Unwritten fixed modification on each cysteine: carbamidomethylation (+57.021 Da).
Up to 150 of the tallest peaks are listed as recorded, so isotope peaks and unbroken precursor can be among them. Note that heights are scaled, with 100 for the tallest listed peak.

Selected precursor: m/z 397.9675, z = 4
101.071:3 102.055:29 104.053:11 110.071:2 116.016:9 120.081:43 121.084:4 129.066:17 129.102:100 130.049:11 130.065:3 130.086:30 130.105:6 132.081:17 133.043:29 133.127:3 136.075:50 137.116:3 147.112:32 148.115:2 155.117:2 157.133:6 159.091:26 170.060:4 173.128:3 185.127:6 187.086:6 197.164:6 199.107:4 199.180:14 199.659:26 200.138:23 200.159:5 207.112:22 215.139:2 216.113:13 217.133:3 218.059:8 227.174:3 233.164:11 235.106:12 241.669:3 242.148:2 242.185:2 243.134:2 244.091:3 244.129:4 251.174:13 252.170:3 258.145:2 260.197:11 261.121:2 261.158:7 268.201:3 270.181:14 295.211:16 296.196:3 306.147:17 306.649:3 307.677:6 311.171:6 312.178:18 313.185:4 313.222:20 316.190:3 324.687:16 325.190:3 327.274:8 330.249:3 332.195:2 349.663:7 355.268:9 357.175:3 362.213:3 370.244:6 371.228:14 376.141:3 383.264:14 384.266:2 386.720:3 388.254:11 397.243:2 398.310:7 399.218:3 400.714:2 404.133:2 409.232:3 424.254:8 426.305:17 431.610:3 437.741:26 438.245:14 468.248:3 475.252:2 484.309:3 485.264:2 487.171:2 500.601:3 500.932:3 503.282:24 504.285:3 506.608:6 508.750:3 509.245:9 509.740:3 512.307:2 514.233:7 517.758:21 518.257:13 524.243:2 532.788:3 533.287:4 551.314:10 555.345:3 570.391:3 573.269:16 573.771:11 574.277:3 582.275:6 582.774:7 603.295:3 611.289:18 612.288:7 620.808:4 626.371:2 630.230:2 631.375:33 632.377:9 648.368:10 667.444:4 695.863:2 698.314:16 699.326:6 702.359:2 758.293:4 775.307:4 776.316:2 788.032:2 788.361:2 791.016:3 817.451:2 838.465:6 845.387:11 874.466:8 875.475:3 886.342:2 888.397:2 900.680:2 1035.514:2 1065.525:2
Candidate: AKLIECGWKDQLK
Probability: 0.99
Other candidates: none found
Formula: C71H117N19O20S; Monoisotopic mass: 1587.8443 Da; Precursor error: -2.1 ppm; Share of listed intensity explained: 48%; Bonds covered: 12 of 12; Taxon: Homo sapiens; Precursor neutral mass: 1587.841 Da; Order not fixed by the main ion series: none
Ions assigned: 147.112 y1, 260.197 y2, 388.254 y3, 503.282 y4, 631.375 y5, 316.190 y5++, 817.451 y6, 409.232 y6++, 874.466 y7, 437.741 y7++, 517.758 y8++, 582.275 y9++, 506.608 y12+++, 200.138 b2, 313.222 b3, 426.305 b4, 555.345 b5, 129.102 y1-H2O, 130.086 y1-NH3, 242.185 y2-H2O, 370.244 y3-H2O, 371.228 y3-NH3, 485.264 y4-H2O, 307.677 y5-NH3++, 400.714 y6-NH3++, 508.750 y8-H2O++, 509.245 y8-NH3++, 573.269 y9-H2O++, 295.211 b3-H2O, 296.196 b3-NH3, 398.310 a4, 355.268 int KLI, 357.175 int DQL, 484.309 int KLIE, 101.071 imm Q, 102.055 imm E, 133.043 imm C(cam), 159.091 imm W, 148.115 y1 13C, 438.245 y7++ 13C, 504.285 y4 13C, 518.257 y8++ 13C, 573.771 y9-H2O++ 13C, 574.277 y9-H2O++ 13C2, 582.774 y9++ 13C, 632.377 y5 13C, 875.475 y7 13C

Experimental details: Species: Homo sapiens. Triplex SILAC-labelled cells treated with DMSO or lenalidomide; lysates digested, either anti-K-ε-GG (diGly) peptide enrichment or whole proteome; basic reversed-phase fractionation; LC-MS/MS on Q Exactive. Experimental condition: extract: whole proteome; method: triplex SILAC (light/medium/heavy), basic reversed-phase fractionation, Q Exactive; silac mix: light lenalidomide 1 uM, medium lenalidomide 10 uM, heavy DMSO; fraction: 07. enzyme=trypsin. Note that fragmentation was by HCD.